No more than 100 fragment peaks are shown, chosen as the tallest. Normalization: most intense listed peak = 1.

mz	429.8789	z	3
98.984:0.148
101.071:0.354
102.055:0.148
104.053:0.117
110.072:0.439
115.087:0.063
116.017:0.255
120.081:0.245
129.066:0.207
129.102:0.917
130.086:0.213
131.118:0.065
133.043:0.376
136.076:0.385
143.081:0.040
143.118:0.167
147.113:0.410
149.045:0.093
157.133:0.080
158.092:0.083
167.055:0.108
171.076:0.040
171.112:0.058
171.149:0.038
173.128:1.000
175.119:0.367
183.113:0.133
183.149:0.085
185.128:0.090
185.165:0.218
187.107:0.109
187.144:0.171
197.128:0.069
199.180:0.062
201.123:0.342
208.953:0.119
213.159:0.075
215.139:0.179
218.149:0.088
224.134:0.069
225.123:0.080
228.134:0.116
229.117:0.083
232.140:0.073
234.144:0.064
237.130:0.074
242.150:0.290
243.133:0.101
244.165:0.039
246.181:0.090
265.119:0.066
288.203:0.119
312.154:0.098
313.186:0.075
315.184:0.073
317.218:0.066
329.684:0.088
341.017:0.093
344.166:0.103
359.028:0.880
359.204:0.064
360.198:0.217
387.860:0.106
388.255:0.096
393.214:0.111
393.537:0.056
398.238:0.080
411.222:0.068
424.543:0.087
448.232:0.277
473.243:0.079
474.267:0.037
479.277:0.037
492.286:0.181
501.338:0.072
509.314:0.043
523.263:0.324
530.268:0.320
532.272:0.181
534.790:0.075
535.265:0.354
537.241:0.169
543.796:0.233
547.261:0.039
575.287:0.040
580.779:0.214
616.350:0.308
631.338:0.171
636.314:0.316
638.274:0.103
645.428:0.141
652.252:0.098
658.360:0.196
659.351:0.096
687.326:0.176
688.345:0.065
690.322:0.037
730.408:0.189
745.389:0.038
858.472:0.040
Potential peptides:
1. KTYVC(+57.02)TSC(+57.02)LR: 0.90
Mods: carbamidomethylation on C5 and carbamidomethylation on C8 | Molecular formula: C53H90N16O17S2 | Cleavages seen: 7 of 9 | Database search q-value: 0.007
Labelled peaks:
immonium C(cam)	133.043
immonium Y	136.076
y1-NH3	158.092
y1	175.119
y2	288.203
b3	393.214
y3	448.232
b4-H2O	474.267
b4	492.286
y4	535.265
y5	636.314

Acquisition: The digest was prepared with trypsin.